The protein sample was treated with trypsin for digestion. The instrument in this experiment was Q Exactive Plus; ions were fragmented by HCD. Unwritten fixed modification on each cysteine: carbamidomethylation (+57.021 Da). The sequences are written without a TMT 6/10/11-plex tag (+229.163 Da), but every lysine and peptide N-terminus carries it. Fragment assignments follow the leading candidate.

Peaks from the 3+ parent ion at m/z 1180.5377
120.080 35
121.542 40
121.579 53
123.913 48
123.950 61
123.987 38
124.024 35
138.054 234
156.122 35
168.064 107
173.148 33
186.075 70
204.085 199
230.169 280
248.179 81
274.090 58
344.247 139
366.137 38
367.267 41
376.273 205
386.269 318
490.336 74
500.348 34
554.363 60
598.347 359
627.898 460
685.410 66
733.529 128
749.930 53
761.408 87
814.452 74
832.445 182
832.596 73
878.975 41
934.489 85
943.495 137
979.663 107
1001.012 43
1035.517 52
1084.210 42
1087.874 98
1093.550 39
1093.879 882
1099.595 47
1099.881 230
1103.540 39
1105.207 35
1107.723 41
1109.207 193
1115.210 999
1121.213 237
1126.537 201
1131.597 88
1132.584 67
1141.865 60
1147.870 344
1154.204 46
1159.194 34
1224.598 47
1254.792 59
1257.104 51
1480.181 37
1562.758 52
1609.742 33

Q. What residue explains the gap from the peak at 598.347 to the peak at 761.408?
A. Subtraction gives 163.061, which matches the residue mass of tyrosine (Y) (163.063).

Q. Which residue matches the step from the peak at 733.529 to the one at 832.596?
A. Peak-to-peak difference 99.067; matches valine (V), residue mass 99.068.

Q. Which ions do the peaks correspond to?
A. F immonium (120.080), intact tag (230.169), y2 2+ (367.267), y1 (376.273), b1 (386.269), y4 2+ (490.336), y5 2+ (554.363), b3 (598.347), y6 2+ (627.898), y7 2+ (685.410), y2 (733.529), y8 2+ (749.930), b4 (761.408), y9 2+ (814.452), b5 (832.445), y3 (832.596), y10 2+ (878.975), y11-H2O 2+ (934.489), y11 2+ (943.495), y4 (979.663), y12 2+ (1001.012), y13-H3PO4 2+ (1035.517), y5 (1107.723), parent-H3PO4 3+ (1147.870), parent-CH4SO 3+ (1159.194), y6 (1254.792)

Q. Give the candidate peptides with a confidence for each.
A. RPDYAPM(ox)ES(ph)S(ph)DEEEEDFQFVKK (prob. 99%)

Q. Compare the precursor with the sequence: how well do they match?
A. Expected m/z 1180.5360; deviation +1.5 ppm.

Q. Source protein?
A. Microfibrillar-associated protein 1 (mfap1, Q7ZTX7), residues 45 to 66.